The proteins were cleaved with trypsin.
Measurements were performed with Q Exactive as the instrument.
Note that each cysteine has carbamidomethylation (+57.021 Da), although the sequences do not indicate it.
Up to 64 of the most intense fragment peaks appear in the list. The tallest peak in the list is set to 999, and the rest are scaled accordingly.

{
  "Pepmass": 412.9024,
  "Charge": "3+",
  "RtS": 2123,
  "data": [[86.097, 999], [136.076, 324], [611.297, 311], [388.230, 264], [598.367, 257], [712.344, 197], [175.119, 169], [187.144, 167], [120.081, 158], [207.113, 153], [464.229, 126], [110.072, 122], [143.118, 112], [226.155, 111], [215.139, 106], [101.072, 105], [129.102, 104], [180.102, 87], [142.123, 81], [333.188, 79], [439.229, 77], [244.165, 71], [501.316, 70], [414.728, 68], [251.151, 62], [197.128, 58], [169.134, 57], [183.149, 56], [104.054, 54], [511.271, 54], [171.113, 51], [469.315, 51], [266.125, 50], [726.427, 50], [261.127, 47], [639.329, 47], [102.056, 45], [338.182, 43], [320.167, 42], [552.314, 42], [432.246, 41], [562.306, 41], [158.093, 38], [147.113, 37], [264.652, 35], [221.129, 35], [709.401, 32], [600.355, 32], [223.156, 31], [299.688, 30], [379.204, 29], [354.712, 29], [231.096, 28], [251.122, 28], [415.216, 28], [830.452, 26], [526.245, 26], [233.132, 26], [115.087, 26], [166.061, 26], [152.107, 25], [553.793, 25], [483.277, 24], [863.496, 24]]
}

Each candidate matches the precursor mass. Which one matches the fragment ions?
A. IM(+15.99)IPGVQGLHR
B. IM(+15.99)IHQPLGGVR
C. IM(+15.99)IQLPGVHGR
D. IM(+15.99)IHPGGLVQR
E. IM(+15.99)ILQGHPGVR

IM(+15.99)IHQPLGGVR (B).

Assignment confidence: 0.99
Annotation: 86.097 = immonium L/I | 101.072 = immonium Q | 104.054 = immonium M | 110.072 = immonium H | 143.118 = internal LG-CO | 158.093 = y1-NH3 | 171.113 = internal LG | 175.119 = y1 | 197.128 = b2-CH4SO | 223.156 = internal IH-CO | 233.132 = a2 | 251.151 = internal IH | 261.127 = b2 | 266.125 = internal HQ | 299.688 = y6(2+) | 320.167 = b5(2+) | 388.230 = y4 | 432.246 = y8(2+) | 483.277 = a4 | 501.316 = y5 | 511.271 = b4 | 526.245 = internal M(+15.99)IHQ | 553.793 = y10-NH3(2+) | 562.306 = y10(2+) | 598.367 = y6 | 639.329 = b5 | 709.401 = y7-NH3 | 726.427 = y7
Apparently also in the isolation window: ITFMASR (2+), giving 215.139 = b2 | 333.188 = y3 | 464.229 = y4 | 611.297 = y5 | 712.344 = y6